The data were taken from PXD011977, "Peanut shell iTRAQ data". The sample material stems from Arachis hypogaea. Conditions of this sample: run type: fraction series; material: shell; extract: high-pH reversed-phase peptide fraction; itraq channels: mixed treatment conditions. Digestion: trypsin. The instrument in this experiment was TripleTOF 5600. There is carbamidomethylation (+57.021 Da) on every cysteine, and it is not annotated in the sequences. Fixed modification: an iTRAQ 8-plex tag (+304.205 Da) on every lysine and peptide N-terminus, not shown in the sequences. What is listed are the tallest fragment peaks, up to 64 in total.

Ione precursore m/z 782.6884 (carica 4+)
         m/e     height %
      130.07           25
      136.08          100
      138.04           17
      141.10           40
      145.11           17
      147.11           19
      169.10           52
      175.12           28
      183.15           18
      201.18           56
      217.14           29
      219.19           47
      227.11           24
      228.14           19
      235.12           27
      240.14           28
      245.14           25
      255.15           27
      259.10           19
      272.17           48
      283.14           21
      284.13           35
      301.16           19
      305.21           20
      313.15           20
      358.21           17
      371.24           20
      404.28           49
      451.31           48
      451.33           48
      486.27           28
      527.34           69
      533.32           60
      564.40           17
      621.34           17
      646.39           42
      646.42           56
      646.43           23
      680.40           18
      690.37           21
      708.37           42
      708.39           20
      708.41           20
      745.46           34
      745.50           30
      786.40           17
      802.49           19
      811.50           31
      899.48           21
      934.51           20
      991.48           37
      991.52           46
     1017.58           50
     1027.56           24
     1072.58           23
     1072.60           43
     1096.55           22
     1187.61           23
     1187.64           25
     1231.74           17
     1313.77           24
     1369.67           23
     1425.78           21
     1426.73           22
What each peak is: 175.12 (y1), 272.17 (y2), 371.24 (y3), 527.34 (y5), 1072.58 (y11), 1187.61 (y12), 1426.73 (y15), 404.28 (b1), 533.32 (b2), 646.42 (b3), 745.46 (b4), 802.49 (b5), 1017.58 (b7), 1231.74 (b9), 255.15 (y2-NH3), 240.14 (internal-APA)
Rank 1: VEIVGTNITTQAVAPAAN[Deamidated]GGFGNLGVVPR [strong, 90%]; or VEIVGTNITTQAVAPAANGGFGNLGVVPR as its M+1 isotope [very weak, 5%]
Formula: C131[13C]7H227N38[15N]O43
Precursor error: +8.5 ppm
Cleavages seen: 14 of 28
From protein: RRM domain-containing protein (Ahy_B08g094174, A0A444Y816)
Position in protein: 161-189
Species: Arachis hypogaea
Precursor neutral mass: 3126.724 Da
Order not fixed by the main ion series: T6-N7, I8-T9, T10-A14, P15-A17, G19-L24, G25-V26